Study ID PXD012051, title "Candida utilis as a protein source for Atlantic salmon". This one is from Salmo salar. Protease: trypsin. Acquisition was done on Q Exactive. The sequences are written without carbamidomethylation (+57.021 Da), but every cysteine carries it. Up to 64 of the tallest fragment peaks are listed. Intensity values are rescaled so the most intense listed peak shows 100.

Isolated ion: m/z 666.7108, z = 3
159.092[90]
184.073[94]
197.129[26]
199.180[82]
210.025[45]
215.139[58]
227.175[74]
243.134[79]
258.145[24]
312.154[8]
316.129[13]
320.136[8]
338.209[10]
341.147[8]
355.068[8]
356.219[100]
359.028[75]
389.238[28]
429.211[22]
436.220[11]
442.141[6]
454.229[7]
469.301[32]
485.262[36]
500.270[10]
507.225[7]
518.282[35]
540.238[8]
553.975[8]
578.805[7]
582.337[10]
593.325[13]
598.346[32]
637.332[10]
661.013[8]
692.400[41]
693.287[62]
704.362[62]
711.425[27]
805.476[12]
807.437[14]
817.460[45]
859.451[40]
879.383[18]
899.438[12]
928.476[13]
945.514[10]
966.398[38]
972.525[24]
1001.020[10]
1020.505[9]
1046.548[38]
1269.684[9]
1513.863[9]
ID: ILEIIELQTQIWELEK
Est. probability: 99%
Chemical formula: C93H152N20O28; Calculated mass: 1997.1085 Da; Precursor error: +1.0 ppm; Precursor neutral mass: 1997.111 Da; Residues the ladder does not order: I5-E6, L7-Q8, Q10-I11, L14-K16
Interpreted peaks:
356.219,b3
159.092,imm W
199.180,a2
243.134,internal LE
227.175,b2
704.362,y5
215.139,internal LE-CO
1046.548,y8
485.262,internal EIIE
518.282,y4
469.301,b4
389.238,y3
711.425,b6
258.145,y2-H2O
429.211,internal IWE
316.129,internal WE
928.476,y7-NH3
945.514,y7
338.209,b3-H2O
500.270,y4-H2O
1269.684,y10-H2O
578.805,y9-H2O^2